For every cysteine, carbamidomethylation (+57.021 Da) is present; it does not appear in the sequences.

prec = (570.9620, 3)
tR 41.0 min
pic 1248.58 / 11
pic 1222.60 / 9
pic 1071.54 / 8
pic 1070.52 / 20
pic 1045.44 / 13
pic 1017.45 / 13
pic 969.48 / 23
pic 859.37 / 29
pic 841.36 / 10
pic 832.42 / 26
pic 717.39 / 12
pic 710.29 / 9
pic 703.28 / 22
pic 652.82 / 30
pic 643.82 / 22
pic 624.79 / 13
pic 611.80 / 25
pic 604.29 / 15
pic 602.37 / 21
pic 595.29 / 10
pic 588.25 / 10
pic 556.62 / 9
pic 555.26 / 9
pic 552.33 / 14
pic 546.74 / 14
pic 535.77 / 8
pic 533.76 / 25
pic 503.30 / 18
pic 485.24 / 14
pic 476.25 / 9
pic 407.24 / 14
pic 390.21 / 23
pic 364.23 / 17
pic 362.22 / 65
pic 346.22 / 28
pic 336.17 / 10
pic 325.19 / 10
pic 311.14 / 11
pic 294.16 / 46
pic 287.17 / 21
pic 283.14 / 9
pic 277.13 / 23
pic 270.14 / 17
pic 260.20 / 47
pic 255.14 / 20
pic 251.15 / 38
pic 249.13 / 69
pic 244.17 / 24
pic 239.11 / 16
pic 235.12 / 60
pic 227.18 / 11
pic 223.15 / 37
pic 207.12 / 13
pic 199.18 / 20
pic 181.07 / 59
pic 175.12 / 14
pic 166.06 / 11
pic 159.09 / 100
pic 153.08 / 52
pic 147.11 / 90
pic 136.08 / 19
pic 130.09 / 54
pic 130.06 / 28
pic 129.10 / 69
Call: [+43.0058]-HLLPHTHDDVGWLK, 99%
PTMs: carbamylation on the N-terminus; Chemical formula: C78H115N23O21; Explained intensity: 57%; Backbone bonds with an ion: 12 of 13; Species: Homo sapiens; Precursor neutral mass: 1709.864 Da
Fragment ions: y1-H2O 129.10 | y1-NH3 130.09 | y1 147.11 | a1 153.08 | imm. W 159.09 | b1 181.07 | internal-LL-CO 199.18 | internal-PH-CO 207.12 | internal-LL 227.18 | internal-PH 235.12 | internal-HT 239.11 | y2 260.20 | b2 294.16 | internal-PHT 336.17 | b3 407.24 | y8(2+) 485.24 | y4 503.30 | y9(2+) 535.77 | b9(2+) 555.26 | internal-PHTHD 588.25 | y10-H2O(2+) 595.29 | y5 602.37 | y10(2+) 604.29 | y11-H2O(2+) 643.82 | y11(2+) 652.82 | internal-PHTHDD 703.28 | y6 717.39 | y7 832.42 | y8 969.48 | y9 1070.52

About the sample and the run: The material is from Homo sapiens. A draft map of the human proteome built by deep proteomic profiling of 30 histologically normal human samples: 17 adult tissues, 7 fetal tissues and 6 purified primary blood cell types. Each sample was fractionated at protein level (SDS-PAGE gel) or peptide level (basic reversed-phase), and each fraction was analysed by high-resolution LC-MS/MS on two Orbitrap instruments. Sample details: clinical group: histologically normal; time: adult; material: monocytes; extract: basic reversed-phase peptide fractionation; method: basic reversed-phase fractionation, LTQ Orbitrap Elite; fraction: 25. Method used for fragmentation: HCD.